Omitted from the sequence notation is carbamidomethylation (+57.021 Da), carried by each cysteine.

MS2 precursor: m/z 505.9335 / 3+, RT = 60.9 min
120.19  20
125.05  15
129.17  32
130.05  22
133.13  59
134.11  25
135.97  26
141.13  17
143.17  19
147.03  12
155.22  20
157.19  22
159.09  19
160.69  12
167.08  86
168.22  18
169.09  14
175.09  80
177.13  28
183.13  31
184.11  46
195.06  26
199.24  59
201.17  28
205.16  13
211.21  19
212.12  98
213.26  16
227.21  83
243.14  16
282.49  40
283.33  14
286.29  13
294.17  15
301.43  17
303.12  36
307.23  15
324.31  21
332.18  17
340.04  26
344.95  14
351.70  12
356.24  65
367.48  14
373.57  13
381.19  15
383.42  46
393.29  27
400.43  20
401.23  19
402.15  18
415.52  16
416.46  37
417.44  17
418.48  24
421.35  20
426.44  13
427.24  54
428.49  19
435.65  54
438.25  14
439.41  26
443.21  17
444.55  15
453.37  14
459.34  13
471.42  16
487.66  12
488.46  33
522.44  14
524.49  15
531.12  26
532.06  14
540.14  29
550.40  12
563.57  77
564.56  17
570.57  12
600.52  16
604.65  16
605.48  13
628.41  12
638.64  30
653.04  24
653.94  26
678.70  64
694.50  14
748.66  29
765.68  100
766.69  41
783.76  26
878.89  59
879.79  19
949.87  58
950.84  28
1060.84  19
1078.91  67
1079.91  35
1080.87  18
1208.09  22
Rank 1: PNPEEALSDFLKR
Confidence: very high, 99%
Other contenders: nothing close
Monoisotopic mass: 1514.7729 Da; Precursor error: +3.8 ppm; Explained intensity: 37%; Backbone bonds with an ion: 10 of 12; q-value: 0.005; Source protein: Dehydrogenase/reductase SDR family member 6 (BDH2, A0A8D1NLI5); Residues: 193-205; Organism: Sus scrofa; Measured neutral mass: 1514.779 Da; Stretches of unproven order: P1-N2, L11-K12
Assigned peaks:
- imm(F), 120.19
- y1, 175.09
- b2, 212.12
- y4++, 282.49
- y5++, 340.04
- y6++, 383.42
- y3, 416.46
- b4-NH3, 421.35
- y9++, 540.14
- b5-NH3, 550.40
- y4, 563.57
- y4 M+1, 564.56
- y10++, 604.65
- b6, 638.64
- y11++, 653.04
- y5, 678.70
- y6, 765.68
- y6 M+1, 766.69
- y7, 878.89
- y7 M+1, 879.79
- y8, 949.87
- y8 M+1, 950.84
- y9, 1078.91
- y9 M+1, 1079.91

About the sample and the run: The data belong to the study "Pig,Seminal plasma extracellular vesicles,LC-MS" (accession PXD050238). The sample material stems from Sus scrofa domesticus. Recorded for this sample: strain: Yorkshire; material: seminal plasma extracellular vesicles; extract: ultracentrifugation-isolated vesicles, urea lysis, FASP trypsin digest. Protease used: trypsin. MS instrument: Orbitrap Fusion | fragmentation: HCD. MS2 resolution: low (0.5 m/z tolerance).